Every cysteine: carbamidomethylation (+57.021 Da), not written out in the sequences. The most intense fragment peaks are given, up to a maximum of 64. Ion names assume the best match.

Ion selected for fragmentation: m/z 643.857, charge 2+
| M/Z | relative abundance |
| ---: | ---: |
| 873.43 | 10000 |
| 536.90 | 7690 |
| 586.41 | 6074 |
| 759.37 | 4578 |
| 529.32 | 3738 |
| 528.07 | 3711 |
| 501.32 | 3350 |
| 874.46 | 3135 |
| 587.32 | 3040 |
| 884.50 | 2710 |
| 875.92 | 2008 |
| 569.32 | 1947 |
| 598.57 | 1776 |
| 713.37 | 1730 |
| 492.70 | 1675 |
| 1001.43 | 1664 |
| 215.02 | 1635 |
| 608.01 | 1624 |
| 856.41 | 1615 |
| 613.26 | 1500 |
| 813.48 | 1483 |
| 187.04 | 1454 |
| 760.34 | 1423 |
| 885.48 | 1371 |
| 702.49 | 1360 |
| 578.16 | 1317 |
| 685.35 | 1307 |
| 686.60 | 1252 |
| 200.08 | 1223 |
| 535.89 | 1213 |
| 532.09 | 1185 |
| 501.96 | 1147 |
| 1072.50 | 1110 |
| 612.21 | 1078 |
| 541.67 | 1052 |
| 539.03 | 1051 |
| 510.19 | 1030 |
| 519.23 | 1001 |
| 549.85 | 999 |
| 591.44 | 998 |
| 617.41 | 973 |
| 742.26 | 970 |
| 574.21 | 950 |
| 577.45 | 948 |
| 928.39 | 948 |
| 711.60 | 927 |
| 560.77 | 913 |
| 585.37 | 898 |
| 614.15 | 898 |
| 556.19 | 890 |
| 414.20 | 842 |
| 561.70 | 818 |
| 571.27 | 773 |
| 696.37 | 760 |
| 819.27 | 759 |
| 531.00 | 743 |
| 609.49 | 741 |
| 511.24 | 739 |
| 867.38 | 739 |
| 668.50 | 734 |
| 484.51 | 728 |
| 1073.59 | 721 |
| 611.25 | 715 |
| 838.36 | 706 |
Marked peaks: a2 187.04, b2 215.02, b4 414.20, y10++ 501.32, b5-H2O 510.19, b5 or y11-H2O++ 528.07, y11++ 536.90, b11++ 549.85, y6 574.21, b6 585.37, y12++ 586.41, y7-NH3 or a7 685.35, b7-NH3 696.37, y7 702.49, b7 713.37, y8 759.37, y8 13C 760.34, y9-NH3 856.41, y9 873.43, y9 13C 874.46, b9 928.39, y10 1001.43, y11 1072.50, y11 13C 1073.59
Top candidate: DVAKNGKSQGLGL (very strong, 99%)
Monoisotopic mass: 1285.6990 Da
Intensity explained: 54%
Backbone bonds with an ion: 9 of 12
Source protein: Hydroxymethylglutaryl-CoA synthase (hcs1, P54874)
Residues: 229-241
Organism: Schizosaccharomyces pombe
Measured neutral mass: 1285.699 Da

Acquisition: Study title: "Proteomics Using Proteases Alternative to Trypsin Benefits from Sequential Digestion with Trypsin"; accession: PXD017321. The material is from Schizosaccharomyces pombe OY26. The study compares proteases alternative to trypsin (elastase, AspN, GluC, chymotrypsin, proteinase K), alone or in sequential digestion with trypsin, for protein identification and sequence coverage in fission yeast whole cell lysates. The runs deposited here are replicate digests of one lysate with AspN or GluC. For digestion, Asp-N was used. The measurements used LTQ Orbitrap Elite as the mass spectrometer and CID for fragmentation. The fragment scans are low resolution (about ±0.5 m/z).